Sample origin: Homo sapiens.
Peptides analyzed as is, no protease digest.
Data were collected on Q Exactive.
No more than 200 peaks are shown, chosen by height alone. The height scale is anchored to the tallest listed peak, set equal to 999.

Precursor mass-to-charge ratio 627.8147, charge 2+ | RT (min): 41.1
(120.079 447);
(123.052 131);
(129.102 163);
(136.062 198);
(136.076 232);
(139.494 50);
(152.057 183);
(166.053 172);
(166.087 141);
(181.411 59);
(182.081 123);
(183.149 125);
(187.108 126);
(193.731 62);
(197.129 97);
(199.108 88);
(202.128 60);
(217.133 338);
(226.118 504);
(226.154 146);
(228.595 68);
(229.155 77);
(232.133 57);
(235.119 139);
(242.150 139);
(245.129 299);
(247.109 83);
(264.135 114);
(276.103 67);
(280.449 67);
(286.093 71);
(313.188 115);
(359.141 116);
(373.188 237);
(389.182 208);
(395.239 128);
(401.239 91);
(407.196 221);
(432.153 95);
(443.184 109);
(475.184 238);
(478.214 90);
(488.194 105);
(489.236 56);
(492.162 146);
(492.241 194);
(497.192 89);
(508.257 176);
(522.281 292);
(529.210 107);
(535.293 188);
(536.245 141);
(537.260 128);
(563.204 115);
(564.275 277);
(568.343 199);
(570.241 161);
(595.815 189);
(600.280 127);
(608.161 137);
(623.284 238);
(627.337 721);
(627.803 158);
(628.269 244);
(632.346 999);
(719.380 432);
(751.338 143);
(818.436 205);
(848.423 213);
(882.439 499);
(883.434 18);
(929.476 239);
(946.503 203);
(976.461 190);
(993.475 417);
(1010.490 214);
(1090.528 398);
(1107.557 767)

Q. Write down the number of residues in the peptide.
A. The peptide is 10 residues long.

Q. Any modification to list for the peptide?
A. Yes, this peptide has oxidation on M8.

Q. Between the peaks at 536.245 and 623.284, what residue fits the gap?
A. The peaks are 87.039 apart, matching serine (S) with residue mass 87.032.

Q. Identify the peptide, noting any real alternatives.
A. FPQYSPKM[+15.9949]QL
Confidence: 0.99

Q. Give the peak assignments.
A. 632.346 = y(5), 1107.557 = y(9), 226.118 = int PQ, 882.439 = y(7), 120.079 = imm(F), 719.380 = y(6), 993.475 = y(8)-NH3, 1090.528 = y(9)-NH3, 217.133 = a(2), 245.129 = b(2), 623.284 = b(5), 373.188 = b(3), 136.076 = imm(Y), 407.196 = y(3), 1010.490 = y(8), 848.423 = b(7), 389.182 = int PQY, 946.503 = y(8)-CH4SO, 568.343 = y(5)-CH4SO, 595.815 = prec-CH4SO^2, 535.293 = y(4), 508.257 = a(4), 226.154 = int PK, 536.245 = b(4), 242.150 = y(2)-H2O, 313.188 = int SPK, 276.103 = int M[+15.9949]Q, 489.236 = b(8)-H2O^2, 883.434 = y(7) 13C

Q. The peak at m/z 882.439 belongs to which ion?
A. You are looking at y(7) at m/z 882.439, which corresponds to the last 7 residues (YSPKMQL), charge 1+.